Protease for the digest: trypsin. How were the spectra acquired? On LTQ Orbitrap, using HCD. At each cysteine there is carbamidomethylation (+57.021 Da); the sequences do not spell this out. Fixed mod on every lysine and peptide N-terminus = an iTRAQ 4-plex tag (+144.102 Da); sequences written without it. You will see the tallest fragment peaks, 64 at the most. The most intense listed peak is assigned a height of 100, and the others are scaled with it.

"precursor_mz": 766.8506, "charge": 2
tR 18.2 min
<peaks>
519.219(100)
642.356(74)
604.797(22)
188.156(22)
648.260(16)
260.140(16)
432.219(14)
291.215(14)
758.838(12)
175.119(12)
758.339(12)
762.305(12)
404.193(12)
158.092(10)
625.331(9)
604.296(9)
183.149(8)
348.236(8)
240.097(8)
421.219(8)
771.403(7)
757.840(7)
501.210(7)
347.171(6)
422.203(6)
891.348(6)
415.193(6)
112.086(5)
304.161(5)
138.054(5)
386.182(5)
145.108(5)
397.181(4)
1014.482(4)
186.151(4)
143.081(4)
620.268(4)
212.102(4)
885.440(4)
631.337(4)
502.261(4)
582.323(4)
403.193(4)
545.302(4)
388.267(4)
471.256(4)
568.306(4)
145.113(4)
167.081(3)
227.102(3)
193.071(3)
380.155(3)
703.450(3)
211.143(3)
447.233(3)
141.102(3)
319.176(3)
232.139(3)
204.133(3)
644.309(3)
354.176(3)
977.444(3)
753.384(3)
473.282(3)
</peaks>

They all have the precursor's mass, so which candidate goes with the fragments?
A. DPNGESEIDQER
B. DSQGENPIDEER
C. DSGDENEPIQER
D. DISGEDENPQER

C: DSGDENEPIQER. b and y ions matched in the spectrum: 4 for A, 4 for B, 15 for C and 4 for D.

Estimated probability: 0.99
Matched peaks: imm(R-NH3) at 112.086 | whole tag at 145.108 | y1-NH3 at 158.092 | y1 at 175.119 | internal-PI-CO at 183.149 | internal-PI at 211.143 | internal-EP at 227.102 | a1 at 232.139 | b1 at 260.140 | y2 at 304.161 | a2 at 319.176 | b2 at 347.171 | b3-H2O at 386.182 | b3 at 404.193 | y3-NH3 at 415.193 | y3 at 432.219 | b4-H2O at 501.210 | b4 at 519.219 | y4 at 545.302 | a5 at 620.268 | y5-NH3 at 625.331 | y5 at 642.356 | b5 at 648.260 | y6-H2O at 753.384 | prec-H2O^2+ at 757.840 | prec-NH3^2+ at 758.339 | prec-NH3^2+ isotope at 758.838 | b6 at 762.305 | y6 at 771.403 | y7 at 885.440 | b7 at 891.348 | y8 at 1014.482